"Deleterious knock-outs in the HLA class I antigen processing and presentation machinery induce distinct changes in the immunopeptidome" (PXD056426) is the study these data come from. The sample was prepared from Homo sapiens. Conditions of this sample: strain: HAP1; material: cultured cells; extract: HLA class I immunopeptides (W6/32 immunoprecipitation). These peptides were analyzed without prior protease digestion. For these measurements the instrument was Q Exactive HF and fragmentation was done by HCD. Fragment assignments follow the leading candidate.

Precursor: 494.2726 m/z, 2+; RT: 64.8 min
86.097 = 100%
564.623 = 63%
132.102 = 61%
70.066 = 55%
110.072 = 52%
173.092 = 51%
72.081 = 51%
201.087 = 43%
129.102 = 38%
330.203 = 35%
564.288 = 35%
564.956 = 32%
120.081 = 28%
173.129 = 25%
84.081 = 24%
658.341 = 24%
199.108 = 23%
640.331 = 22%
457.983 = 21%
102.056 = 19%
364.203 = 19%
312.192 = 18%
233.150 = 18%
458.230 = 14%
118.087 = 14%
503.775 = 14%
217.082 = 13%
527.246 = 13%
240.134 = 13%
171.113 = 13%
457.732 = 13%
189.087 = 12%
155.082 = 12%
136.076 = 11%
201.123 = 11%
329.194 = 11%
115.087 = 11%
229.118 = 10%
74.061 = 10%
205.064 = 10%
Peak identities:
| m/z | ion |
|---|---|
| 70.07 | immonium P |
| 74.06 | immonium T |
| 84.08 | immonium K-NH3 |
| 86.10 | immonium L/I |
| 102.06 | immonium E |
| 132.10 | y1 |
| 171.11 | internal PT-CO |
| 173.09 | a2 |
| 173.13 | internal SI-CO |
| 199.11 | internal PT |
| 201.09 | b2 |
| 201.12 | internal SI |
| 233.15 | y2 |
| 312.19 | y3-H2O |
| 330.20 | y3 |
| 458.23 | b4 |
| 527.25 | b5-H2O |
| 640.33 | b6-H2O |
| 658.34 | b6 |
Suggested sequence: AEEKSIPTL - confident, 99%
Modified residues: none | Formula: C43H74N10O16 | Monoisotopic mass: 986.5284 Da | Backbone bonds with an ion: 5 of 8 | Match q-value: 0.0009 | From protein: Regulator of chromosome condensation (RCC1, P18754) | Protein's organism: Homo sapiens